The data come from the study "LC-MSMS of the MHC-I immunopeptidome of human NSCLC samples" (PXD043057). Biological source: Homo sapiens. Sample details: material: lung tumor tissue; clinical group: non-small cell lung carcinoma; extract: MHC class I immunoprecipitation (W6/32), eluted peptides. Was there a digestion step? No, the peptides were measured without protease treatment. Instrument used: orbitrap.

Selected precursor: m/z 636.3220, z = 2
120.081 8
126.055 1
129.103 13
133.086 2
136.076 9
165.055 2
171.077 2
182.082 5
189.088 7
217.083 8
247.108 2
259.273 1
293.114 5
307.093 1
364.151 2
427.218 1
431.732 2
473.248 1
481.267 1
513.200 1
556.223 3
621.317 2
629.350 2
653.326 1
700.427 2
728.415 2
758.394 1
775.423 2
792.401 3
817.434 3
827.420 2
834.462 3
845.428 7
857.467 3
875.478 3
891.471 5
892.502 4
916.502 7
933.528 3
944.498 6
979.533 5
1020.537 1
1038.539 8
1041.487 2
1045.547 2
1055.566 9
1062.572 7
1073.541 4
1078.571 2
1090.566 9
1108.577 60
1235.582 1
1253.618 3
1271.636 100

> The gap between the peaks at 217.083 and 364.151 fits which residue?
The separation is 147.068, consistent with phenylalanine (F) at residue mass 147.068.

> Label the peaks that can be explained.
mz,ion
1271.636,p
1055.566,y8
136.076,Imm-Y
1090.566,b9
1038.539,y8-NH3
120.081,Imm-F
217.083,b2
189.088,a2
1062.572,a9
845.428,b7-NH3
944.498,b8-NH3
891.471,y7-NH3
293.114,y2-H2O
182.082,y1
1073.541,b9-NH3
792.401,y6-NH3
775.423,b6
364.151,b3
431.732,b7²⁺
653.326,y5
758.394,b6-NH3
481.267,b8²⁺

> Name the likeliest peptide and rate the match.
SEFVRRSVEY
Confidence: confident
Competing matches: n/a

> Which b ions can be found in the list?
b2, b3, b6, b7, b8 and b9.

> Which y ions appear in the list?
y1, y5 and y8.

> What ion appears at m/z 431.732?
m/z 431.732 is labelled b7²⁺, which refers to the first 7 residues (SEFVRRS), charge 2+.